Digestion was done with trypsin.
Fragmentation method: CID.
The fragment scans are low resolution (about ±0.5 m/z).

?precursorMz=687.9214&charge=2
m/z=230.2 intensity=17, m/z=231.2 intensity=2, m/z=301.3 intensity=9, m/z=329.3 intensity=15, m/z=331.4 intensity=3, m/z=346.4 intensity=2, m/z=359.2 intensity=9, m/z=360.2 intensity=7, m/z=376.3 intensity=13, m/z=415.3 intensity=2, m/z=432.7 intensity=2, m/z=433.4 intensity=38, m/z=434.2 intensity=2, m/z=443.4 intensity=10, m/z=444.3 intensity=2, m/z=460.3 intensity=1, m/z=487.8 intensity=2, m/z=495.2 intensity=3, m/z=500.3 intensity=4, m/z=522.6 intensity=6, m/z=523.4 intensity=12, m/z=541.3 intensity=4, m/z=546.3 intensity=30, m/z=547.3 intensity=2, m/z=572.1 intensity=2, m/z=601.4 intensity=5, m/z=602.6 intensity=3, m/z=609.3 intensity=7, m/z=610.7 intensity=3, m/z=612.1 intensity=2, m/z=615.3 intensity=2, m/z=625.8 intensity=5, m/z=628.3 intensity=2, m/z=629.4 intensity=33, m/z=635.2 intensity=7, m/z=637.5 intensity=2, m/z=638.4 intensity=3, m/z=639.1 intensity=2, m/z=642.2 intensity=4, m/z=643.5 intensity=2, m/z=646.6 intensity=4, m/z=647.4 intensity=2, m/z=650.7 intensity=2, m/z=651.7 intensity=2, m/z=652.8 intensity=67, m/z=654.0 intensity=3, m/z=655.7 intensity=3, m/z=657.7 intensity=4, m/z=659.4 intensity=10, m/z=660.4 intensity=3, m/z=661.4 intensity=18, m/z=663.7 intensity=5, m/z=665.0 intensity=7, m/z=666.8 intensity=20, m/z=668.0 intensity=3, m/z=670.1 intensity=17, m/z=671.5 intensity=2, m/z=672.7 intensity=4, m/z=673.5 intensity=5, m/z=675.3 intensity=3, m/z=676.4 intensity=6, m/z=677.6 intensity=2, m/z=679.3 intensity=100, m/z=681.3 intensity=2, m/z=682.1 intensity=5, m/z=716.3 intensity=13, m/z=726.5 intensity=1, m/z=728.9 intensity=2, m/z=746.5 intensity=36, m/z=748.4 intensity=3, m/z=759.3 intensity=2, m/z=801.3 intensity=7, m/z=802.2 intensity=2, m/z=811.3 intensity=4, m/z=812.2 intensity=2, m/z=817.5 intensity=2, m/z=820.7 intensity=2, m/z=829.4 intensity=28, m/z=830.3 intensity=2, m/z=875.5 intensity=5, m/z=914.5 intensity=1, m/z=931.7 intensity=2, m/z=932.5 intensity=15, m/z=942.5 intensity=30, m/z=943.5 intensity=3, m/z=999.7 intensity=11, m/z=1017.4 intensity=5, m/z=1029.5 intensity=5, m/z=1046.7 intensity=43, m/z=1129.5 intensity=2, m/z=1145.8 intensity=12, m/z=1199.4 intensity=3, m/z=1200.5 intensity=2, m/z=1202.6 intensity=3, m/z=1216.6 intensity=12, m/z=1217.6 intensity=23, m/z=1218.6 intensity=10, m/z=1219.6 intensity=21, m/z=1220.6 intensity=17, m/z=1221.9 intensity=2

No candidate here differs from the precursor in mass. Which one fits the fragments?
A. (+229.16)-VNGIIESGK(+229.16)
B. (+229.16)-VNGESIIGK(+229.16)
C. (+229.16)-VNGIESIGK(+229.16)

B

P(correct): 85%
Close rivals: (+229.16)-VNGESLLGK(+229.16) - 15%
Marked peaks for the first candidate: 679.3 prec-H2O 2+, 1046.7 y(8), 433.4 y(2), 746.5 y(5), 629.4 b(4), 942.5 b(7), 546.3 y(3), 829.4 b(6), 932.5 y(7), 329.3 b(1), 376.3 y(1), 716.3 b(5), 999.7 b(8), 659.4 y(4), 443.4 b(2), 301.3 a(1), 359.2 y(1)-NH3, 1029.5 y(8)-NH3, 875.5 y(6), 500.3 b(3), 811.3 b(6)-H2O, 660.4 y(4) iso1, 943.5 b(7) iso1, 547.3 y(3) iso1, 434.2 y(2) iso1, 444.3 b(2) iso1, 830.3 b(6) iso1, 812.2 b(6)-H2O iso1